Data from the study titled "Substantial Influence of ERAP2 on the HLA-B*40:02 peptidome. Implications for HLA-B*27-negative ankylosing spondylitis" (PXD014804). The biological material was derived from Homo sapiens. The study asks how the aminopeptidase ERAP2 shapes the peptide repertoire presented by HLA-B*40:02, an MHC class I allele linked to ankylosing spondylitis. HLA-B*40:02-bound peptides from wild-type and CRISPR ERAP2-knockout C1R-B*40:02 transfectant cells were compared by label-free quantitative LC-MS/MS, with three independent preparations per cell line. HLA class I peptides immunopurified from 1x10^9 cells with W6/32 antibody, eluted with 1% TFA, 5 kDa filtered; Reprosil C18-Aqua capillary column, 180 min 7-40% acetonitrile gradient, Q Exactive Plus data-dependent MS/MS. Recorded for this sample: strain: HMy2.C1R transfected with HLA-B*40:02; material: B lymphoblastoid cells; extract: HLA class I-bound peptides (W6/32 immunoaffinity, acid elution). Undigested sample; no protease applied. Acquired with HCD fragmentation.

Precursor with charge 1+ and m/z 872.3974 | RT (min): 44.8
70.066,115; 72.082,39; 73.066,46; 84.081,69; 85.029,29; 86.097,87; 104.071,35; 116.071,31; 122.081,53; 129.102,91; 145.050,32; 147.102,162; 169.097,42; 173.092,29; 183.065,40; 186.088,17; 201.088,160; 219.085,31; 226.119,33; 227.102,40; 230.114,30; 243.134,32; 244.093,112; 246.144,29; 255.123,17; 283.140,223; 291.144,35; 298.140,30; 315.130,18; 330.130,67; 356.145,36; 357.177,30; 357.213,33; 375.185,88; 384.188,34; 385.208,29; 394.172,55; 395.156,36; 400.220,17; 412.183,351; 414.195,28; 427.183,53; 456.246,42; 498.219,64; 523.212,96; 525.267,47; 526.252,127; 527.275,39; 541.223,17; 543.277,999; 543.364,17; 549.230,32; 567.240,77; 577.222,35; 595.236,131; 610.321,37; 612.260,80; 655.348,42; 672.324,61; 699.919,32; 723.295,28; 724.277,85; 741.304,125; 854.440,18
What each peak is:
mz,ion
375.19,y3
543.28,y5
672.32,y6
201.09,b2
330.13,b3
427.18,b4
498.22,b5
612.26,b6
741.30,b7
243.13,y2-H2O
357.18,y3-H2O
525.27,y5-H2O
526.25,y5-NH3
595.24,b6-NH3
723.30,b7-H2O
724.28,b7-NH3
173.09,a2
169.10,PA internal
186.09,AN internal
227.10,EP internal
244.09,NE internal
283.14,PAN internal
298.14,EPA internal
315.13,ANE internal
356.15,EEP internal
412.18,EPAN internal
70.07,immonium P
86.10,immonium L/I
Likeliest peptide: AEEPANEL, 0.99
Mods: none
Theoretical neutral mass: 871.3923 Da
Mass error: -2.5 ppm
Share of listed intensity explained: 68%
Protein match: 5'-3' exonuclease PLD3 (PLD3, Q8IV08)
Organism: Homo sapiens